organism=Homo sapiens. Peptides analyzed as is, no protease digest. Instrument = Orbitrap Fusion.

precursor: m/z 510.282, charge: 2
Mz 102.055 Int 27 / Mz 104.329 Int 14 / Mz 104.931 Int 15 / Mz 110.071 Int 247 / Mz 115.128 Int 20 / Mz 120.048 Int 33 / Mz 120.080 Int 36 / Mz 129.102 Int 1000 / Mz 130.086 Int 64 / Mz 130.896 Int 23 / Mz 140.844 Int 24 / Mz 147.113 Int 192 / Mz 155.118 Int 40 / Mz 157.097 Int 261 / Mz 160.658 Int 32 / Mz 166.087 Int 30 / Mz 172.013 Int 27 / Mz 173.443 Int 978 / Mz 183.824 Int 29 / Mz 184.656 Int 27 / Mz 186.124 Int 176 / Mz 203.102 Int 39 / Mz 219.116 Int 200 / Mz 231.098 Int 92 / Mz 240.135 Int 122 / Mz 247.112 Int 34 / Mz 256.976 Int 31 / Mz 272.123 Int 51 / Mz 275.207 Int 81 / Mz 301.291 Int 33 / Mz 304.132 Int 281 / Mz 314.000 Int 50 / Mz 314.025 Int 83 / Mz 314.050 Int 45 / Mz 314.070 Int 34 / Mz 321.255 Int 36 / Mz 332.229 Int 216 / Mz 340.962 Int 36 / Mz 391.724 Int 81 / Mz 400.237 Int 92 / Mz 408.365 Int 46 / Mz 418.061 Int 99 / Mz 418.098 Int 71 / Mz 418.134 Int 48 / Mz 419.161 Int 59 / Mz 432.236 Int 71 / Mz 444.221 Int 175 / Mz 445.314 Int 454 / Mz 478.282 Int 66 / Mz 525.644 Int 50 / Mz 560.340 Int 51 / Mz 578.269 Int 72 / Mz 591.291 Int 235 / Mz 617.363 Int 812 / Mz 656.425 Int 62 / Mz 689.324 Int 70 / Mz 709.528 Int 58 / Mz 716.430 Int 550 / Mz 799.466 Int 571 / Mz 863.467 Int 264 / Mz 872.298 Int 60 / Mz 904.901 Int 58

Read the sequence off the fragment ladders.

A precursor at m/z 510.282 with charge 2+ means a neutral mass of 1018.549 Da.

y series, C-terminal residue first, counted from water plus a proton (19.018):
y1 147.113: +128.095 = K
y2 275.207: +128.094 = K
y3 332.229: +57.022 = G
y4 445.314: +113.085 = L/I
y5 560.340: +115.026 = D
y6 617.363: +57.023 = G
y7 716.430: +99.067 = V
y8 863.467: +147.037 = M(+15.99)
What is left from the last y ion to MH+: 156.09 = maybe R, or G + V; order not shown

b ladder from the N-terminus, baseline proton = 1.007:
b(n) 157.097: +156.090 = maybe R, or G + V; order not shown
b(n) 304.132: +147.035 = M(+15.99)

These steps get as far as {156.090}M(ox)VGDLGKK, leaving the gaps open. Each L may be isoleucine.

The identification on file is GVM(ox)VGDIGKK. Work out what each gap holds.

GV accounts for the 156.090 gap (calc. 156.090).
Its calculated mass is 1018.548 Da, and the precursor gives 1018.549.

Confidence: very high
Peak annotations:
129.102  a2+
130.086  y1-NH3+
147.113  y1+
157.097  b2+
186.124  internal-GK
219.116  internal-VM(ox)-CO
240.135  b3-CH4SO+
247.112  internal-VM(ox)
272.123  internal-VGD
275.207  y2+
304.132  b3+
332.229  y3+
400.237  y8-CH4SO++
419.161  internal-M(ox)VGD
432.236  y8++
445.314  y4+
478.282  precursor-CH4SO++
560.340  y5+
617.363  y6+
716.430  y7+
799.466  y8-CH4SO+
863.467  y8+